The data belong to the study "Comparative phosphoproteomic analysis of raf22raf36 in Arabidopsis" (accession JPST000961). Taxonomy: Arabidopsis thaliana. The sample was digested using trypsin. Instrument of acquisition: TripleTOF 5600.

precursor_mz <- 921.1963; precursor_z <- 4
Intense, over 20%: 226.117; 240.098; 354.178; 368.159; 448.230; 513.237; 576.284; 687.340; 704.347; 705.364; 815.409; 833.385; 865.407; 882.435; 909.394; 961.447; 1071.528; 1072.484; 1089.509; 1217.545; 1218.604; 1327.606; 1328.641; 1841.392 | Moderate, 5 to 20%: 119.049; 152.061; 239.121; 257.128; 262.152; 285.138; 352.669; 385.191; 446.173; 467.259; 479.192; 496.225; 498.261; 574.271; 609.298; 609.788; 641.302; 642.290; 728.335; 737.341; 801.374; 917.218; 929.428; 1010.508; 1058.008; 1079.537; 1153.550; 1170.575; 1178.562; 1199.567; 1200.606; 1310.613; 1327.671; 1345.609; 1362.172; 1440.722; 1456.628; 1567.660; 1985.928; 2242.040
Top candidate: GYPQQIQQQQQLQQQQQQQQQQQEQQWSR (high)
Monoisotopic mass: 3680.7428 Da; Mass error: +3.6 ppm; Intensity explained: 62%; Backbone bonds with an ion: 20 of 28; Observed mass: 3680.756 Da; Order taken from the database: G1-Q5, Q11-L12, S28-R29
What each peak is: int PQ 226.117 | y2 262.152 | int PQQ 354.178 | y3 448.230 | int PQQI 467.259 | int QQQQ 513.237 | b5 574.271 | y4 576.284 | y9 2+ 609.298 | b6 687.340 | y5 704.347 | y11-H2O 2+ 728.335 | y11 2+ 737.341 | y12 2+ 801.374 | b7 815.409 | y6 833.385 | y13 2+ 865.407 | y14 2+ 929.428 | y7 961.447 | b9 1071.528 | y8-NH3 1072.484 | y8 1089.509 | b10 1199.567 | y9 1217.545 | b11-NH3 1310.613 | y10-H2O 1327.606 | y10 1345.609 | b12 1440.722 | y11-NH3 1456.628 | y15 1985.928 | y17 2242.040